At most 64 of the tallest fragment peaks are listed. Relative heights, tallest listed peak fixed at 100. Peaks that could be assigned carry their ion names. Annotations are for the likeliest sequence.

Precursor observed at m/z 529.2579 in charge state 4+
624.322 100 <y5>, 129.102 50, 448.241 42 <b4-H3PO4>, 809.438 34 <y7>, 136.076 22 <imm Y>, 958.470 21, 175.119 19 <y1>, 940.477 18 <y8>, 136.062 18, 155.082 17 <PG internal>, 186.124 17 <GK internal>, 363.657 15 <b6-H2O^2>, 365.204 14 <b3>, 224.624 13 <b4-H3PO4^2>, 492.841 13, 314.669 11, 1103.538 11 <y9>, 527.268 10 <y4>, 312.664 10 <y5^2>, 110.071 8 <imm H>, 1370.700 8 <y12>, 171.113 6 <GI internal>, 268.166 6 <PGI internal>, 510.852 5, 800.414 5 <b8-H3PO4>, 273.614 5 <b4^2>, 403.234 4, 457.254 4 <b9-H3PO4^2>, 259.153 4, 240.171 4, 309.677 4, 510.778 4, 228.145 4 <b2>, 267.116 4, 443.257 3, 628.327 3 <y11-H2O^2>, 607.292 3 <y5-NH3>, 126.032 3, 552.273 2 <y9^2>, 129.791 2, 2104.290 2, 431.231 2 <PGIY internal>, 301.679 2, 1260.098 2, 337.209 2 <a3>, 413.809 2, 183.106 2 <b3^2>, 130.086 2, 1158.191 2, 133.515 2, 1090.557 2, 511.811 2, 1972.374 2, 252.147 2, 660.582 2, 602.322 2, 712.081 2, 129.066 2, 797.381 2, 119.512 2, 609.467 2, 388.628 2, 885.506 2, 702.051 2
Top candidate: RAHT(+79.97)PTPGIYMGKPSQHR [0.98]
Mods: phosphorylation on T4
Molecular formula: C88H141N30O27PS
Theoretical neutral mass: 2113.0041 Da
Error: -0.7 ppm
Intensity explained: 68%
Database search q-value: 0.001
From protein: RRM domain-containing protein (A0A913WWF5)
Location: 201-218
Precursor neutral mass: 2113.002 Da
Stretches of unproven order: R1-A2, P5-T6, P7-I9, G12-K13, S15-H17

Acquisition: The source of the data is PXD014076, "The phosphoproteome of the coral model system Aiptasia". The biological material was derived from Exaiptasia diaphana. Sample conditions: material: whole anemones; extract: TiO2 phosphopeptide enrichment after high pH fractionation. Protein digestion was performed with trypsin. Charge deconvolution was applied to those fragments whose charge was readable.